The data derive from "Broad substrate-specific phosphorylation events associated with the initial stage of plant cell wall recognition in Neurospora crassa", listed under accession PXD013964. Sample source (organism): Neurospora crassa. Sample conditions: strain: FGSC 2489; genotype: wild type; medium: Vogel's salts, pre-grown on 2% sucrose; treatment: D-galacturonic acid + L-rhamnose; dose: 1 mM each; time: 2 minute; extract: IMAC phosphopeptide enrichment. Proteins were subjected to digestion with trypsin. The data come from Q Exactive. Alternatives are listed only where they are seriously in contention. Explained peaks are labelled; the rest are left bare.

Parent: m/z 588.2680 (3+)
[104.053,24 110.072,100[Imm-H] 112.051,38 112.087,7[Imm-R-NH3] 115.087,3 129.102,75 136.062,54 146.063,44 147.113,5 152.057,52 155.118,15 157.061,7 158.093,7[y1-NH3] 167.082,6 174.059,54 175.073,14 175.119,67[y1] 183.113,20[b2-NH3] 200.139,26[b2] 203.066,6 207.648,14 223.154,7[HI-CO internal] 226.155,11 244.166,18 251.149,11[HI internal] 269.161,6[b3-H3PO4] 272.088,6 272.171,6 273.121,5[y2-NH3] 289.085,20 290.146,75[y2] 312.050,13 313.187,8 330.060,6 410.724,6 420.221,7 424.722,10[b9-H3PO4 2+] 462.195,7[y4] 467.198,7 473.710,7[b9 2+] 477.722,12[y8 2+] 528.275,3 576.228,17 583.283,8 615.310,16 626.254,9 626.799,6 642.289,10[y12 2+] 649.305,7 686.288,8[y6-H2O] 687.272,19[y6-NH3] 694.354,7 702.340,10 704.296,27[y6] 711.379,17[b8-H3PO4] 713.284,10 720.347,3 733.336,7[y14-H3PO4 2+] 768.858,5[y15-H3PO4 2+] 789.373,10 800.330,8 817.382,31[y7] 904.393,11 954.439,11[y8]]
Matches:
1. KAS(+79.97)ISNGAHIQNGDDR (confidence 95%)
2. KASIS(+79.97)NGAHIQNGDDR (confidence 5%)
Modifications: phosphorylation on S3
Calculated monoisotopic mass: 1761.7795 Da
Error: +1.5 ppm
Matched intensity: 44%
Bond coverage: 8 of 15
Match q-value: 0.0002
Protein match: Bromo domain-containing protein (NCU02078, Q7SEY6)
Residues: 6-21
Residues whose order the peaks leave open: K1-A2, S3-I4, S5-A8, Q11-N12, G13-D14